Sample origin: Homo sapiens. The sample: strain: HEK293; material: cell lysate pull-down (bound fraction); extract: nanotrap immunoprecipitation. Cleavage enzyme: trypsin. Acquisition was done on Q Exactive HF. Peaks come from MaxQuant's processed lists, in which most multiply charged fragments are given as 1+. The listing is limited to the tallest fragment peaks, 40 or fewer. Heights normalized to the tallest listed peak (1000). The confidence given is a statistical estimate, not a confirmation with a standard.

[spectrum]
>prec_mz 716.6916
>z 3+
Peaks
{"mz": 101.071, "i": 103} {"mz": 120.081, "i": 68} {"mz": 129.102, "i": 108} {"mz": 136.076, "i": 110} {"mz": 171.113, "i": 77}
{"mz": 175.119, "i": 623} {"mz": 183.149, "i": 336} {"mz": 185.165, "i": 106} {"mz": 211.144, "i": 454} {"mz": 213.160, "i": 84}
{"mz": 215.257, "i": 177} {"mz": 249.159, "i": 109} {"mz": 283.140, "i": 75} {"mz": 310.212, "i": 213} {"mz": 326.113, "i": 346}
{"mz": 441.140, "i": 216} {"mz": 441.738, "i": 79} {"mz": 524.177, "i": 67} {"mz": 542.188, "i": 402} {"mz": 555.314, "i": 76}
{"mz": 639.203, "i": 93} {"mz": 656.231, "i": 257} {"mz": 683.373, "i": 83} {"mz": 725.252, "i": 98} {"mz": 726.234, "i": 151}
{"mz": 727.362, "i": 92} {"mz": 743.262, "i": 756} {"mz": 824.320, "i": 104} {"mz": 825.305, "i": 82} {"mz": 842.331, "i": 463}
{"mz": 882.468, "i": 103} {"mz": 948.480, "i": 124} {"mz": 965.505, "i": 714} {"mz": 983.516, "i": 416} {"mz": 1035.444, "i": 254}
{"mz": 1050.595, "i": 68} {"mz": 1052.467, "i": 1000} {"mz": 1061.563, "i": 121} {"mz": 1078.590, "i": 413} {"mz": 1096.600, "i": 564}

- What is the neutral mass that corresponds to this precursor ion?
  2147.053 Da. Working: subtract the proton mass 1.00728 from the m/z, then multiply by 3.

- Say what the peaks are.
  175.119 is y1 +R, 326.113 is y2 +C[+47.9847], 441.140 is y3 +D, 542.188 is y4 +T, 656.231 is y5 +N, 743.262 is y6 +S, 842.331 is y7 +V, 1052.467 is y9 +PI, 555.314 is b5, 683.373 is b6 +Q, 882.468 is b8 +QA, 441.738 is b8++, 983.516 is b9 +T, 1096.600 is b10 +L, 524.177 is y4-H2O, 639.203 is y5-NH3, 725.252 is y6-H2O, 726.234 is y6-NH3, 824.320 is y7-H2O, 825.305 is y7-NH3, 1035.444 is y9-NH3, 965.505 is b9-H2O, 1078.590 is b10-H2O, 171.113 is a2, 183.149 is int LP-CO, 185.165 is int IV-CO, 211.144 is int LP, 213.160 is int IV, 310.212 is int PIV, 101.071 is Imm-Q

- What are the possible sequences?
  TPDKLQQATLPIVSNTDC[+47.9847]R
Match probability: 90%

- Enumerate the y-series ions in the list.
  y1, y2, y3, y4, y5, y6, y7 and y9.

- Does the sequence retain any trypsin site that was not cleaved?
  1, located after K4.

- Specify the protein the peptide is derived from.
  Chymotrypsinogen B (P00767, Bos taurus), residues 151 to 169.

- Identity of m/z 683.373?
  The signal at m/z 683.373 corresponds to b6, namely the first 6 residues (TPDKLQ), charge 1+.